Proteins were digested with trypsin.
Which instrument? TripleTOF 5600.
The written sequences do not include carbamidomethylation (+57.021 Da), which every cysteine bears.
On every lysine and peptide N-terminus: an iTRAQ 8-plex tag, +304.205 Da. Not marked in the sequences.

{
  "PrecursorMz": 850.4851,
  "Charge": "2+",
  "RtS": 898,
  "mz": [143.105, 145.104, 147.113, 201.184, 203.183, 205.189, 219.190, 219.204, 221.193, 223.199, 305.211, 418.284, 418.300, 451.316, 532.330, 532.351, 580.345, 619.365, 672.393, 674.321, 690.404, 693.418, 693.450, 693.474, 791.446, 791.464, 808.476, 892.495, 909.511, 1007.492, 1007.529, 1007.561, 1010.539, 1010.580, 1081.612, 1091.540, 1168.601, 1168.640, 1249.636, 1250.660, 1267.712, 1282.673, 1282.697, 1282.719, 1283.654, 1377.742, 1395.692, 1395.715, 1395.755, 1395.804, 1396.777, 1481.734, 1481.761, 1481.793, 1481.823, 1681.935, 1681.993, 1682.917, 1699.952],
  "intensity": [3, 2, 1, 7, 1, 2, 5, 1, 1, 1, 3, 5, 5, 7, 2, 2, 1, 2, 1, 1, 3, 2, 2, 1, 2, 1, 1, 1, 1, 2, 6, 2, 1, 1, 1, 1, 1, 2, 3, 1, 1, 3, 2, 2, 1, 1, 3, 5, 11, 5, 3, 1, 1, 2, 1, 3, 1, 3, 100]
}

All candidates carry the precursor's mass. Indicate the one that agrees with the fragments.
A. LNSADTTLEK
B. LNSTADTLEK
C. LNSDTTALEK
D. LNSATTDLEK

Choice D, LNSATTDLEK.

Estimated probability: 0.99
Matched peaks: y_1 451.316, y_3 693.450, y_4 808.476, y_5 909.511, y_6 1010.580, y_7 1081.612, y_8 1168.640, y_9 1282.673, b_1 418.300, b_2 532.330, b_3 619.365, b_4 690.404, b_5 791.464, b_6 892.495, b_7 1007.529, b_9 1249.636, y_4-NH3 791.446, b_4-H2O 672.393, cleaved tag 305.211